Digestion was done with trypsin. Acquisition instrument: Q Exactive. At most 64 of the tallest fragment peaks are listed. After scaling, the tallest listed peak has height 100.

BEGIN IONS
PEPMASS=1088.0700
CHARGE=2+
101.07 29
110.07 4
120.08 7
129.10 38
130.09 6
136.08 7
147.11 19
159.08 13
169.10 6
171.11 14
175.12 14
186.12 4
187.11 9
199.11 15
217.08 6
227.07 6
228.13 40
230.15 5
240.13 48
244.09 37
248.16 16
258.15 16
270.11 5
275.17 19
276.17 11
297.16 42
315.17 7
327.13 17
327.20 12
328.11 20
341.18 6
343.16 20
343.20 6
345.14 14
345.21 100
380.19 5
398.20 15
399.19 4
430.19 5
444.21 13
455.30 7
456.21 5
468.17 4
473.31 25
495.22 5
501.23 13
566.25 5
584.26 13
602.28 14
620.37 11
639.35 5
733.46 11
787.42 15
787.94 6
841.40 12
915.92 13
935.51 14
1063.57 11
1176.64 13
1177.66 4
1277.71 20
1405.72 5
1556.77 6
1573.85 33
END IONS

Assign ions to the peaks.
y3 = 345.21; b3-H2O = 240.13; internal PAQ = 297.16; internal VQ = 228.13; y1-H2O = 129.10; internal QD = 244.09; y14 = 1573.85; immonium Q = 101.07; y4 = 473.31; y11 = 1277.71; internal VQD = 343.16; y1 = 147.11; internal QDT-H2O = 327.13; b3 = 258.15; y2 = 248.16; y14++ = 787.42; internal TP = 199.11; internal TPAQ = 398.20; internal TP-CO = 171.11; internal QDT = 345.14; y8 = 935.51; b6 = 602.28; b6-H2O = 584.26; b5 = 501.23; internal VQDT = 444.21; b2 = 159.08; y3-H2O = 327.20; internal FK = 276.17; y5 = 620.37; y9 = 1063.57; y6 = 733.46; internal SV = 187.11; internal SVQ = 315.17; immonium F = 120.08; y4-H2O = 455.30; internal PA = 169.10; internal QTL = 343.20; internal DT = 217.08; y1-NH3 = 130.09; a3 = 230.15; internal SVQD = 430.19; y11++ = 639.35

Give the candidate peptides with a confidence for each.
ASVQDTPAQTLQSDIFKPTK (prob. 0.99)

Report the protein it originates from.
Isocitrate dehydrogenase [NAD] subunit 1, mitochondrial (tca-6, Q7SFV4), residues 25 to 44.

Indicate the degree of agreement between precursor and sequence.
Calculated m/z: 1088.0682; error: +1.6 ppm.

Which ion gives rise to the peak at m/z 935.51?
m/z 935.51 = y8; the last 8 residues (SDIFKPTK), charge 1+.

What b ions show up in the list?
b2, b3, b5 and b6.